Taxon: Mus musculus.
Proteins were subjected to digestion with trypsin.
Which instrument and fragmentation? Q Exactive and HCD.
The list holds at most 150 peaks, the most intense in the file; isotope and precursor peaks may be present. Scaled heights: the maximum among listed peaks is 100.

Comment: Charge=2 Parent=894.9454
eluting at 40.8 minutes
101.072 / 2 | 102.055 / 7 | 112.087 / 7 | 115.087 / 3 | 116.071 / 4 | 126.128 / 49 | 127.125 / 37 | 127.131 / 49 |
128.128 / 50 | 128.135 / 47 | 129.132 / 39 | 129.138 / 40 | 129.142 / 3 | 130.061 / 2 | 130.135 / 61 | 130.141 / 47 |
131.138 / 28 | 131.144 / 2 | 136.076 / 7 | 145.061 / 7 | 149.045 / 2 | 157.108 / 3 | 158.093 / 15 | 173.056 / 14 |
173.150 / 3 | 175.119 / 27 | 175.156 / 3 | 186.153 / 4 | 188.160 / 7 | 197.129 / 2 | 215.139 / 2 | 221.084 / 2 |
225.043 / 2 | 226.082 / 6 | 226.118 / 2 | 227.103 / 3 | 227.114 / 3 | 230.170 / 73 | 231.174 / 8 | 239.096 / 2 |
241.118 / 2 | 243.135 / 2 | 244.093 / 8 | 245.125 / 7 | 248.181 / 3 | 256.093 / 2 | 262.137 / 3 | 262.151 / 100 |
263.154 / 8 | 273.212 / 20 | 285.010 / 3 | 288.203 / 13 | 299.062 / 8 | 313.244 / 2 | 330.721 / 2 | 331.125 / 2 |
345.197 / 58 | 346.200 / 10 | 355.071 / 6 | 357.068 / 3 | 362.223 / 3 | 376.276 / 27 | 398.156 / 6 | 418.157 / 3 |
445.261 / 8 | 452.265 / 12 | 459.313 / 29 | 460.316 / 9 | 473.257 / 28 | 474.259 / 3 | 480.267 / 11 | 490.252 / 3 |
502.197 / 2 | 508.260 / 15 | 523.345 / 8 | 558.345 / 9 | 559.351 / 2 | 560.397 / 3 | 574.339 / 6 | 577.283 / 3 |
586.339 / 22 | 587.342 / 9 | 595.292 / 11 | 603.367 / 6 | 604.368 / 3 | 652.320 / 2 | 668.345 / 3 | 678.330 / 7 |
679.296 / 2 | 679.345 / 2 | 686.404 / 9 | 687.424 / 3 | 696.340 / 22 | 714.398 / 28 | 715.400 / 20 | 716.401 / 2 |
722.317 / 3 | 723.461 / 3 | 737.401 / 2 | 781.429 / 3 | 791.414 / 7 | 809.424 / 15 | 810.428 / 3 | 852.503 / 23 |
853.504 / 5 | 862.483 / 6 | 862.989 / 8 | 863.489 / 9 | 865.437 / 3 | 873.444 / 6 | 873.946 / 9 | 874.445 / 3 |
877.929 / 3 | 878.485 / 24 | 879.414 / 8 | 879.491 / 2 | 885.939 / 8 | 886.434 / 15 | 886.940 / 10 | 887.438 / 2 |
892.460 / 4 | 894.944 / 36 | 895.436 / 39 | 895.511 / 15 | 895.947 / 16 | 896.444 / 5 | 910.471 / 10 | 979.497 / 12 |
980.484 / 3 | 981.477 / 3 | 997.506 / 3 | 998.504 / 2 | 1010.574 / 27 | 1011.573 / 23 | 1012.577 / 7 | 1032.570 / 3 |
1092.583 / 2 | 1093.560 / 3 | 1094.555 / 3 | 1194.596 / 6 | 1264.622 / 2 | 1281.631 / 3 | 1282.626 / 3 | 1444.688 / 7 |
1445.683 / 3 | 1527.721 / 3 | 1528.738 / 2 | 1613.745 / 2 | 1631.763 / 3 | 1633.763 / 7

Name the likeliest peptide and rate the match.
(+229.16)-DYSTLTSLSSQDSR
Chance of being right: 0.99

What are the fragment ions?
y1 +R = 175.119, y2 +S = 262.151, y6 = 679.296, y8 +SL = 879.414, y11 +TLT = 1194.596, y12 +S = 1281.631, y13 +Y = 1444.688, b1 +(+229.16)-D = 345.197, b2 +Y = 508.260, b3 +S = 595.292, b4 +T = 696.340, b5 +L = 809.424, b6 +T = 910.471, b7 +S = 997.506, y1-H2O = 157.108, y1-NH3 = 158.093, y2-NH3 = 245.125, b2-H2O = 490.252, b3-H2O = 577.283, b4-H2O = 678.330, b5-H2O = 791.414, b6-H2O = 892.460, b7-H2O = 979.497, b8-H2O = 1092.583, a2 = 480.267, a4 = 668.345, a5 = 781.429, prec-H2O(2+) = 885.939, prec-NH3(2+) = 886.434, prec(2+) = 894.944, internal-SQD = 331.125, internal-SSQD = 418.157, immonium Q = 101.072, immonium R-NH3 = 112.087, immonium Y = 136.076, intact tag = 230.170, tag reporter = 126.128, tag reporter = 127.125, tag reporter = 127.131, tag reporter = 128.128, tag reporter = 128.135, tag reporter = 129.132, tag reporter = 129.138, tag reporter = 129.142, tag reporter = 130.135, tag reporter = 130.141, tag reporter = 131.138, tag reporter = 131.144, intact tag 13C = 231.174, y2 13C = 263.154, b1 13C = 346.200, b5 13C = 810.428, prec-NH3(2+) 13C = 886.940, prec-NH3(2+) 13C2 = 887.438, b7 13C = 998.504, y12 13C = 1282.626, y13 13C = 1445.683

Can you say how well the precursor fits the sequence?
From the calculated m/z, 894.9443, an error of +1.2 ppm follows.

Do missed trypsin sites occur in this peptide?
Zero missed sites.

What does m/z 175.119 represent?
m/z 175.119 corresponds to y1, i.e. the last residue (R), charge 1+.

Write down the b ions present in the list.
b1, b2, b3, b4, b5, b6 and b7.